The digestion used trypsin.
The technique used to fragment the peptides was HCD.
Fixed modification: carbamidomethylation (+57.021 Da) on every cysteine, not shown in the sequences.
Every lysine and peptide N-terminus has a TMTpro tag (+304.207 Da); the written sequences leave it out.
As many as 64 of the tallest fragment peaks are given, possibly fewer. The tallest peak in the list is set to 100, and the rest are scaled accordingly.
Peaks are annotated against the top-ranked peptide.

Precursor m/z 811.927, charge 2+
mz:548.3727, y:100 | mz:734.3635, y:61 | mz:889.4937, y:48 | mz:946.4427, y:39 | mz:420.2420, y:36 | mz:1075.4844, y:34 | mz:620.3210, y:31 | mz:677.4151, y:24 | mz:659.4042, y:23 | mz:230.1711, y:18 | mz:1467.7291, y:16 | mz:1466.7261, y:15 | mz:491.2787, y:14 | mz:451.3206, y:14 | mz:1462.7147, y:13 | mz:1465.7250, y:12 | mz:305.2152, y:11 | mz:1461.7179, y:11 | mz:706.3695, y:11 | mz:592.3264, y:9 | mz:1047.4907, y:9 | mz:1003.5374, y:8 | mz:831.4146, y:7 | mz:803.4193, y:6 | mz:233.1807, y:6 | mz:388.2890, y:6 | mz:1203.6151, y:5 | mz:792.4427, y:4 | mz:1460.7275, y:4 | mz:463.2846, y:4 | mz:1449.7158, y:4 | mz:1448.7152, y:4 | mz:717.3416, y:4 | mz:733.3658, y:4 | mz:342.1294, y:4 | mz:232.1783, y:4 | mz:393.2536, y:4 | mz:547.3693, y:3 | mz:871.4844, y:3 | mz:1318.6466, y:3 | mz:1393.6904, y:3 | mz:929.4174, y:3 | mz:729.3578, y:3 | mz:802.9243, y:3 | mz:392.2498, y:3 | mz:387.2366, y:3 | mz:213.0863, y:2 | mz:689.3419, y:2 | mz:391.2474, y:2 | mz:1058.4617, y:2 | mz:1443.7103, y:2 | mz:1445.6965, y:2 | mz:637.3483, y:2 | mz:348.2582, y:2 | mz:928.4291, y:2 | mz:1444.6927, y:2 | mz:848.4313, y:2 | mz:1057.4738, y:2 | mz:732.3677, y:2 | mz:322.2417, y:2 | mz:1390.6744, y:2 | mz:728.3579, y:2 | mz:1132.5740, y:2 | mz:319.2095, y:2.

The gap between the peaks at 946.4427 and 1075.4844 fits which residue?
The match is glutamate (E): gap 129.0417, residue mass 129.0426.

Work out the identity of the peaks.
213.0863 PD internal; 305.2152 intact tag; 342.1294 PDE internal; 392.2498 a_1; 420.2420 b_1; 451.3206 y_1; 463.2846 a_2; 491.2787 b_2; 548.3727 y_2; 592.3264 a_3; 620.3210 b_3; 659.4042 y_3-H2O; 677.4151 y_3; 706.3695 a_4; 717.3416 b_4-NH3; 734.3635 b_4; 792.4427 y_4; 802.9243 precursor-H2O²⁺; 803.4193 precursor-NH3²⁺; 831.4146 b_5; 871.4844 y_5-H2O; 889.4937 y_5; 928.4291 b_6-H2O; 929.4174 b_6-NH3; 946.4427 b_6; 1003.5374 y_6; 1047.4907 a_7; 1057.4738 b_7-H2O; 1058.4617 b_7-NH3; 1075.4844 b_7; 1132.5740 y_7; 1203.6151 y_8

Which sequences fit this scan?
DAENPDEPK (99%)

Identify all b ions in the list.
b1, b2, b3, b4, b5, b6 and b7.

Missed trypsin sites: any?
It has none.

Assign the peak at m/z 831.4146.
At m/z 831.4146: b_5, corresponding to the first 5 residues (DAENP), charge 1+.

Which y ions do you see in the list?
y1, y2, y3, y4, y5, y6, y7 and y8.